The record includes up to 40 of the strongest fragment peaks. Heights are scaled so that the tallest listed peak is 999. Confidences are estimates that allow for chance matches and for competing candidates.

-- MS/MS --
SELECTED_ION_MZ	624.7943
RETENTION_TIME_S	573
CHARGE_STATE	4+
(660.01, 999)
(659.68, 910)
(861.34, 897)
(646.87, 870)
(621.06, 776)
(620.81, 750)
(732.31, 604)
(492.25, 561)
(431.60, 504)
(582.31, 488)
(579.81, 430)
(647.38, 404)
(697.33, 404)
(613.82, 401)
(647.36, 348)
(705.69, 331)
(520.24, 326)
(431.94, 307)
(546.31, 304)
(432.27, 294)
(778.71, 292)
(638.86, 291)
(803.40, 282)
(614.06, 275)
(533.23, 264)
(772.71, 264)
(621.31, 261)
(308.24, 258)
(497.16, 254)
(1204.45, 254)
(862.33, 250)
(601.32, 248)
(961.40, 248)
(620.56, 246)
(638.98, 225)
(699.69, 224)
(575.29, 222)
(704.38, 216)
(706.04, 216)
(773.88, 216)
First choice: [Gln->pyro-Glu]-QAAEHPDEVEDPKNKKDAKSNY, 90%
Monoisotopic mass: 2495.1565 Da
Cleavages seen: 7 of 21
Source protein: Small acidic protein (SMAP, O00193)
Species: Homo sapiens
Precursor neutral mass: 2495.148 Da
Order not shown by the fragments: Q1-H5, P6-D7, V9-E10, P12-K16, A18-Y22
Fragment assignments:
- 582.31: y5
- 697.33: y6 +D
- 646.87: y11++
- 431.94: y11+++
- 704.38: y12++ +D
- 546.31: y14+++ +VE
- 660.01: y17+++ +PDE
- 520.24: b5
- 732.31: b7 +PD
- 861.34: b8 +E
- 1204.45: b11 +VED
- 705.69: y18+++ or b19+++
- 620.56: prec-H2O++++
- 862.33: b8 isotope

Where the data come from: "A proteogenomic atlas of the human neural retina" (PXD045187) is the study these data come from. Sample source (organism): Homo sapiens. Cleavage enzyme: chymotrypsin. Instrument used: timsTOF Pro 2. Low-resolution MS/MS; allow 0.5 m/z on fragment masses.